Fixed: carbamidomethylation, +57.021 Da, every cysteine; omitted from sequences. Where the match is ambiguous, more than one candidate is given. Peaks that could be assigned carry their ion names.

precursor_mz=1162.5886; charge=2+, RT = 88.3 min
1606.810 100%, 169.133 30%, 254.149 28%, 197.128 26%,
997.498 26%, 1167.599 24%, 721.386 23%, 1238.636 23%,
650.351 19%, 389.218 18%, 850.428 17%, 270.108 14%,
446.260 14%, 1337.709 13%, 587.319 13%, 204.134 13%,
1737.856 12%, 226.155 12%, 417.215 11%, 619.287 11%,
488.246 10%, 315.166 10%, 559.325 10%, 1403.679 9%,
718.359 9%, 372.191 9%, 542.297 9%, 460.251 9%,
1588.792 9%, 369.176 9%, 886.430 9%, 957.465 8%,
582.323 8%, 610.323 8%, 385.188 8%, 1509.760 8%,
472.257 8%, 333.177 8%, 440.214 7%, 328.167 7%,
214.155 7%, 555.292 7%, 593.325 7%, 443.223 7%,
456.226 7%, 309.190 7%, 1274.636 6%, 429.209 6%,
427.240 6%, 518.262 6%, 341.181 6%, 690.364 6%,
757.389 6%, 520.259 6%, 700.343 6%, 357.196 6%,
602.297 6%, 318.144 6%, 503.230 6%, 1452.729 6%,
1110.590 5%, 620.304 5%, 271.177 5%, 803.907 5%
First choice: not identified
Precursor neutral mass: 2323.163 Da

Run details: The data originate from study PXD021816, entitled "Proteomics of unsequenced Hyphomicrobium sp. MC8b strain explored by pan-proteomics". Biological source: Hyphomicrobium sp. MC8b. Conditions of this sample: strain: MC8b; material: cells; medium: mineral minimal medium; time: exponential phase; genome: PRJEB40967. Protease for the digest: trypsin. Instrument = Q Exactive HF.